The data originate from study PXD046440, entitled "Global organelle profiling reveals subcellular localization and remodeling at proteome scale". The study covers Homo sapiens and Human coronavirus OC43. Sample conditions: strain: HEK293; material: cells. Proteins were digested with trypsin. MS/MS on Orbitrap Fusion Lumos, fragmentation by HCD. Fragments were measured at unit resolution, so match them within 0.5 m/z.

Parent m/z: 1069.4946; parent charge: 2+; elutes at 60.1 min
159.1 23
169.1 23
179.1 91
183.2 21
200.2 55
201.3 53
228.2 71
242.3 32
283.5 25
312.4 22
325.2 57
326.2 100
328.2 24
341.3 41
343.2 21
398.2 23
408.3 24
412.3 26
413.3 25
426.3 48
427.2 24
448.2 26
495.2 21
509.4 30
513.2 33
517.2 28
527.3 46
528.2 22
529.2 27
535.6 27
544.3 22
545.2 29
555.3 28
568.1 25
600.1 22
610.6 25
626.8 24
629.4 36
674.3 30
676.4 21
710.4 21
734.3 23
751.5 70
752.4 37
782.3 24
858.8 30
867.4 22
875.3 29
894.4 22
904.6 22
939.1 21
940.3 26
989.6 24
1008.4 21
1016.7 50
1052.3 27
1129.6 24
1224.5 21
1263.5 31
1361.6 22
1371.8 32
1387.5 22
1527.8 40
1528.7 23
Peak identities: 179.1 [y1+], 200.2 [a2+], 228.2 [b2+], 326.2 [y2+], 341.3 [b3+], 509.4 [b5-H2O+], 527.3 [b5+], 528.2 [b5+ isotope], 674.3 [b6+], 734.3 [y6-NH3+], 751.5 [y6+], 752.4 [y6+ isotope], 875.3 [b8+], 1129.6 [a11+], 1263.5 [y11+], 1387.5 [b13+]
Possible peptides:
1. NLIEGFNSPGQETPLNTFC[Carbamidomethyl]: almost certain, 99%
Mods: carbamidomethylation on C19 | Monoisotopic mass: 2136.9786 Da | Error: -1.9 ppm | Share of listed intensity explained: 36% | Protein match: MAP7 domain-containing protein 2 (MAP7D2, Q96T17) | Residues: 714-732 | Observed mass: 2136.975 Da | Order not shown by the fragments: N1-L2, E4-G5, N7-S8, P9-T13, P14-T17